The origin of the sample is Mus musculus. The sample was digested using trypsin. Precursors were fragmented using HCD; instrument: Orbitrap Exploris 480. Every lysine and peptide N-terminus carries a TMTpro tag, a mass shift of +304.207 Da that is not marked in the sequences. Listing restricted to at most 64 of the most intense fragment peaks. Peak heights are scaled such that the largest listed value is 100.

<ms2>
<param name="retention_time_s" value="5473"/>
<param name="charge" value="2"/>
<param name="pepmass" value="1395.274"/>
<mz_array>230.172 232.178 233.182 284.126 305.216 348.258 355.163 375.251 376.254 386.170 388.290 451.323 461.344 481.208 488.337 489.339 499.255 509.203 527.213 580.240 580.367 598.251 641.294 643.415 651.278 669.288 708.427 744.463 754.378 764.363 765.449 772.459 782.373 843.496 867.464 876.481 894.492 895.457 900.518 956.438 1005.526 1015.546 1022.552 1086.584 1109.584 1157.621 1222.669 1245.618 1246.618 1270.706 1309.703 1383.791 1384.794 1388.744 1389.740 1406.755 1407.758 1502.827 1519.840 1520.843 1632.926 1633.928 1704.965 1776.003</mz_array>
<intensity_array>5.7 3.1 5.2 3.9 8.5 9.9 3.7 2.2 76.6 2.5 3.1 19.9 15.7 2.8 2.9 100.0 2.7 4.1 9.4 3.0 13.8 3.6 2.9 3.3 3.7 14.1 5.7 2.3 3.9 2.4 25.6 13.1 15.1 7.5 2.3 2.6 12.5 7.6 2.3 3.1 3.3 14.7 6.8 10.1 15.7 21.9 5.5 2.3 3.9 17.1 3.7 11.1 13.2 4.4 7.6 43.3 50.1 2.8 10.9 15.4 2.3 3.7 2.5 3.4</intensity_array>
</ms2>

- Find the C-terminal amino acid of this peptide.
  Lysine, K.

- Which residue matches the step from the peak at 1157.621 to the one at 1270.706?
  The step is 113.085; leucine or isoleucine (L/I) has residue mass 113.084 and matches it.

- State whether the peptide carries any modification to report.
  Nope.

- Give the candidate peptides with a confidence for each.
  AIPGEAGDAAILPSLSQEGQEK (prob. 99%)

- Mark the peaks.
  489.339 (b2+), 376.254 (b1+), 1407.758 (y10+ 13C), 1406.755 (y10+), 765.449 (y4+), 1157.621 (b10+), 451.323 (y1+), 1270.706 (b11+), 461.344 (a2+), 1109.584 (y7+), 1520.843 (y11+ 13C), 1015.546 (b8+), 580.367 (y2+), 1384.794 (b12+ 13C), 772.459 (b5+), 894.492 (y5+), 1383.791 (b12+), 1519.840 (y11+), 1086.584 (b9+), 348.258 (a1+), 527.213 (internal-PGEAGD), 305.216 (intact tag), 1389.740 (y10-NH3+), 843.496 (b6+), 1022.552 (y6+), 708.427 (y3+), 1222.669 (y8+), 1388.744 (y10-H2O+), 284.126 (internal-PGE), 355.163 (internal-PGEA), 1633.928 (y12+ 13C), 1309.703 (y9+), 643.415 (b4+), 1005.526 (y6-NH3+), 1502.827 (y11-NH3+), 876.481 (y5-H2O+), 900.518 (b7+), 1632.926 (y12+), 744.463 (a5+)